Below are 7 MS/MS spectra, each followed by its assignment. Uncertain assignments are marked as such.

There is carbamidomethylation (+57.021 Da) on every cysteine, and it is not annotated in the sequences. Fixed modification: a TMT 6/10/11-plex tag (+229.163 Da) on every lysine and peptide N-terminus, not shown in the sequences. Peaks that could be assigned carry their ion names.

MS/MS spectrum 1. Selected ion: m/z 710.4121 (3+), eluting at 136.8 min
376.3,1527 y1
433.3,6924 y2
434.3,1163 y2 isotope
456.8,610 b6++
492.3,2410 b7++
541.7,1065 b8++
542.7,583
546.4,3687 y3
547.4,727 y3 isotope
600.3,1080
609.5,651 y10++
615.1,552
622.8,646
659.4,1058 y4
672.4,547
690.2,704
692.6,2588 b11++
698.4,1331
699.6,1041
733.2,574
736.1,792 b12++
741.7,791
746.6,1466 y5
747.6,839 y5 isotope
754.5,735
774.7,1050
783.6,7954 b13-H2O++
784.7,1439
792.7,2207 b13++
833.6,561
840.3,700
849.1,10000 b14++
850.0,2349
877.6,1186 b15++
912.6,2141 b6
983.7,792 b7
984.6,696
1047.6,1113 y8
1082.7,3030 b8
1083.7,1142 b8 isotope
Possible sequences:
- VNDQLIAVN[Deamidated]GESLLGK [secure]
Calculated mass: 2128.2145 Da
Precursor error: -0.0 ppm
Share of listed intensity explained: 78%
Cleavages seen: 8 of 15
Stretches of unproven order: V1-I6, N9-E11

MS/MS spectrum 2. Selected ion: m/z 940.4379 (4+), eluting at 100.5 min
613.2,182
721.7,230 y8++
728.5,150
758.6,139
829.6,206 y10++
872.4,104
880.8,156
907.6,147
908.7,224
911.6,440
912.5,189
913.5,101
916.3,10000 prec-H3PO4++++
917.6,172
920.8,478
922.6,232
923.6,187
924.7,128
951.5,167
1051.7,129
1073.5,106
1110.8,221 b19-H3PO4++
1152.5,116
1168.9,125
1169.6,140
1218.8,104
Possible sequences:
- GLMAGGRPEGQYS[Phospho]EDEDTDTDEYKEAK [uncertain]

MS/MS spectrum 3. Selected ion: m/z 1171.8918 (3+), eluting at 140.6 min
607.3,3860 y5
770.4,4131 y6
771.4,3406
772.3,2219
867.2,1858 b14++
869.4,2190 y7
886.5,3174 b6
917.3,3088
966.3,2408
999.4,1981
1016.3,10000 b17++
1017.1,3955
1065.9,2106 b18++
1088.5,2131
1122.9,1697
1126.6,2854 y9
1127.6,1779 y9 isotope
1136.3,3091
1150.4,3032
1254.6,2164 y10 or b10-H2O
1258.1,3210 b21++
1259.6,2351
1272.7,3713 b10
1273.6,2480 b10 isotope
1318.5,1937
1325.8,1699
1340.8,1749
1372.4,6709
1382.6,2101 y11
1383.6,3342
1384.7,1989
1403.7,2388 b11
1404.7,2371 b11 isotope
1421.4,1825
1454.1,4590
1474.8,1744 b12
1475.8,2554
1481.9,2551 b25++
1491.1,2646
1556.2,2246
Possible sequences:
- VAEDLESEGLMAEEVQAVQQQEVYGMM[Oxidation]PR isolated at M+2 [uncertain]
- VAEDLESEGLMAEEVQAVQQQEVYGM[Oxidation]MPR isolated at M+2 [outside chance]
- VAEDLESEGLMAEEVQ[Deamidated]AVQQQEVYGM[Oxidation]MPR isolated at M+1 [outside chance]
- VAEDLESEGLMAEEVQAVQQQEVYGMMP[Oxidation]R isolated at M+2 [outside chance]

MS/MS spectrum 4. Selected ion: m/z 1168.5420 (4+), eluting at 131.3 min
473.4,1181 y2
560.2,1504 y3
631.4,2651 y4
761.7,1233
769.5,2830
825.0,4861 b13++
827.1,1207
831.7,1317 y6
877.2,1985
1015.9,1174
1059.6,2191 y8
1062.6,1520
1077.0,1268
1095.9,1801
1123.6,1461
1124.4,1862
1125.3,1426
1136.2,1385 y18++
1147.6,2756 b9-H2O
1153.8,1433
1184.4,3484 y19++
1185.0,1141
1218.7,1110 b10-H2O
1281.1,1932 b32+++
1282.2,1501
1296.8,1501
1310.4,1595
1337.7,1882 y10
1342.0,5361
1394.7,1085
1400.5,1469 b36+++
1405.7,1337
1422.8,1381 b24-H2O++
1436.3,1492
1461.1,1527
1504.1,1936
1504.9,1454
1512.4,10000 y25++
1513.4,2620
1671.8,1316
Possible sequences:
- ESLATSEMSAFHQPGPCEDPSCLTHGDYYDN[Deamidated]LSLASPK [favoured]
- ESLATSEMSAFHQPGPCEDPSCLTHGDYYDNLSLASPK isolated at M+1 [outside chance]

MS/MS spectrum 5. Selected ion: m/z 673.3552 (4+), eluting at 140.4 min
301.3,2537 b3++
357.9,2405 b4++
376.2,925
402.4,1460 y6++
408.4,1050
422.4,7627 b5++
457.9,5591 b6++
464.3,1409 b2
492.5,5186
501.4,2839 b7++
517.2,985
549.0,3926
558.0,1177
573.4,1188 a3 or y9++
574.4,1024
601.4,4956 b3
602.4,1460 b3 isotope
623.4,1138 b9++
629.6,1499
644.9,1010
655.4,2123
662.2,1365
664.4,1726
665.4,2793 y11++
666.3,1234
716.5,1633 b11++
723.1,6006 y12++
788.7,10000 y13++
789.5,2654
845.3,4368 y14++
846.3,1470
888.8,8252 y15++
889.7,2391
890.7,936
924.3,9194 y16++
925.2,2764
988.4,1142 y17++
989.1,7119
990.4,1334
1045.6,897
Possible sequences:
- SFHLEASLMDALLNDRPEFVR isolated at M+1 [secure]
Calculated mass: 2688.3897 Da
Share of listed intensity explained: 64%
Cleavages seen: 11 of 20
Stretches of unproven order: S1-F2, L12-D15, R16-R21

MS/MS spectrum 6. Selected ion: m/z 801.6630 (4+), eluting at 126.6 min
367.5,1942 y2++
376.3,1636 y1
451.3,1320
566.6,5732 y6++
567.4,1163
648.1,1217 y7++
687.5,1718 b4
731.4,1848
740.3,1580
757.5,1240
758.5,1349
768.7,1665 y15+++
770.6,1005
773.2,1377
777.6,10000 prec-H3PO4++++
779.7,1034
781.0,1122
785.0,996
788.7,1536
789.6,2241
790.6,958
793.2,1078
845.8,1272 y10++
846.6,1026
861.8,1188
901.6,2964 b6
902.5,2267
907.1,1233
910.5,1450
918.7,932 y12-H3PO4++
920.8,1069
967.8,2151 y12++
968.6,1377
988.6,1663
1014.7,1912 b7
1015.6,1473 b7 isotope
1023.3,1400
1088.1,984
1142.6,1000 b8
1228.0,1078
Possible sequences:
- ESQIDVLQQDELDS[Phospho]YPDSVKK [favoured]
- ESQIDVLQQDELDSY[Phospho]PDSVKK [outside chance]

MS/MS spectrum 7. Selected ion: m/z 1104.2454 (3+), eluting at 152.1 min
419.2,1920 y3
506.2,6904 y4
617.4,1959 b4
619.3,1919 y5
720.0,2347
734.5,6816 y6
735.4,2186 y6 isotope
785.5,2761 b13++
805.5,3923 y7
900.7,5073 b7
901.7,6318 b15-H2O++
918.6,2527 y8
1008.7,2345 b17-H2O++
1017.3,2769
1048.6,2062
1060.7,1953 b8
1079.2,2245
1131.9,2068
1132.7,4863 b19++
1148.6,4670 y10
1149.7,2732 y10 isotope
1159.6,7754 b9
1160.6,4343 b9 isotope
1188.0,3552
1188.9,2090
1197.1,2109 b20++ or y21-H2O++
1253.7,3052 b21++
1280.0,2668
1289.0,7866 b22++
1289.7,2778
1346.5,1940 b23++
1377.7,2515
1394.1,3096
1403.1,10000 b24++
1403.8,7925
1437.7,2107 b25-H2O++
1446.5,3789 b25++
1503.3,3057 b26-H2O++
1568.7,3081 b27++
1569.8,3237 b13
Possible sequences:
- VNSSPSVCVPSLISYLTQ[Deamidated]TELADISMLR [uncertain]
- VNSSPSVCVPSLISYLTQTELADISMLR isolated at M+1 [outside chance]

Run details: The sample comes from Homo sapiens. enzyme=trypsin. Mass spectrometer Orbitrap Fusion, fragmentation CID. Fragments were measured at unit resolution, so match them within 0.5 m/z.